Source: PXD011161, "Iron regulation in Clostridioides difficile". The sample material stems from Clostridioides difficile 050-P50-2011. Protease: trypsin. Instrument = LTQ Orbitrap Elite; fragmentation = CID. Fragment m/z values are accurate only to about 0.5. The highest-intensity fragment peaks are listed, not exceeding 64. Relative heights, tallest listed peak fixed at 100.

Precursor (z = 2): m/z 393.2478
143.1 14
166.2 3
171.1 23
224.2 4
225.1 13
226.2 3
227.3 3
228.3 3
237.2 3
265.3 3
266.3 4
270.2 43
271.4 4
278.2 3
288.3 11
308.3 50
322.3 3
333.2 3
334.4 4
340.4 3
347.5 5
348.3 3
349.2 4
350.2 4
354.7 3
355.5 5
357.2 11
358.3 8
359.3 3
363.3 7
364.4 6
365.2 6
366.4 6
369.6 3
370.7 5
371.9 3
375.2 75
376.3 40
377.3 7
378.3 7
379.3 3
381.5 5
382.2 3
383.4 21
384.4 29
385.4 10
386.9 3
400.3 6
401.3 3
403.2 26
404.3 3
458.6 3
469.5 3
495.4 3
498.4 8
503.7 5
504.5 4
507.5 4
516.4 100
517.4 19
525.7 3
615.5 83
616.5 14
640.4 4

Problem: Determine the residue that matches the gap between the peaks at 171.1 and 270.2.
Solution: The step is 99.1; valine (V) has residue mass 99.1 and matches it.

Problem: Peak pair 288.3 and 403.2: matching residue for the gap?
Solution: The residue matching the gap of 114.9 is aspartate (D), residue mass 115.0.

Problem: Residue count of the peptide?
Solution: Length: 7 residues.

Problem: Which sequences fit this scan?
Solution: GLVIDLR - secure, 98%

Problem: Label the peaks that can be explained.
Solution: 143.1 (a2), 171.1 (b2), 270.2 (b3), 288.3 (y2), 308.3 (y5 2+), 383.4 (b4), 384.4 (prec-H2O 2+), 403.2 (y3), 404.3 (y3 isotope), 516.4 (y4), 517.4 (y4 isotope), 615.5 (y5), 616.5 (y5 isotope)

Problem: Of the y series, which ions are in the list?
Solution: y2, y3, y4 and y5.

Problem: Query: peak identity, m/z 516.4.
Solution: m/z 516.4 is labelled y4, which refers to the last 4 residues (IDLR), charge 1+.

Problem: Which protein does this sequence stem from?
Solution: S41 family peptidase (KRM00_000827, A0A9P4D9Y7), residues 236 to 242 (shared; other genes: 3).